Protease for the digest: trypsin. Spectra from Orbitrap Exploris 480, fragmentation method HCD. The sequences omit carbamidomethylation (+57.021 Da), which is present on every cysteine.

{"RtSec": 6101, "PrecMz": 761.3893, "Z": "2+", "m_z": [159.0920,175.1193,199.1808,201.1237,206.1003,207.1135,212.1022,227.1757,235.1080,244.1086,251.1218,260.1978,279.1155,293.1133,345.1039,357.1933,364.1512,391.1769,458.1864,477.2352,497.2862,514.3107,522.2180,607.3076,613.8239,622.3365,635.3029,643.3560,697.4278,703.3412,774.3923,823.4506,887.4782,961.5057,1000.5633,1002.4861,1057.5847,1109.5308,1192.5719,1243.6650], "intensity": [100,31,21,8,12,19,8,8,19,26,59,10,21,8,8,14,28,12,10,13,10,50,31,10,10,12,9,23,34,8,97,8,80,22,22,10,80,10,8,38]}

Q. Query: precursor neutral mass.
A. A neutral mass of 1520.764 Da follows from (m/z − 1.00728) × 2.

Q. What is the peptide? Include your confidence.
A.
#1 MFWGLIMEPNKR: very high

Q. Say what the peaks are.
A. immonium W at 159.0920 | y(6) at 774.3923 | y(7) at 887.4782 | y(9) at 1057.5847 | a(2) at 251.1218 | y(4) at 514.3107 | y(10) at 1243.6650 | b(4) at 522.2180 | y(1) at 175.1193 | WG internal at 244.1086 | y(5) at 643.3560 | y(8) at 1000.5633 | b(2) at 279.1155 | LI-CO internal at 199.1808 | WGL internal at 357.1933 | FWG internal at 391.1769 | y(10)(2+) at 622.3365 | y(10)-NH3(2+) at 613.8239 | y(4)-NH3 at 497.2862 | a(5) at 607.3076 | b(5) at 635.3029 | PN internal at 212.1022 | LI internal at 227.1757

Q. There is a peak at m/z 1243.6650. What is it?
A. The m/z 1243.6650 peak is y(10), meaning the last 10 residues (WGLIMEPNKR), charge 1+.

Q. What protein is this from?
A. FK506-binding protein (FKBP45, Q4JI71), residues 1 to 12.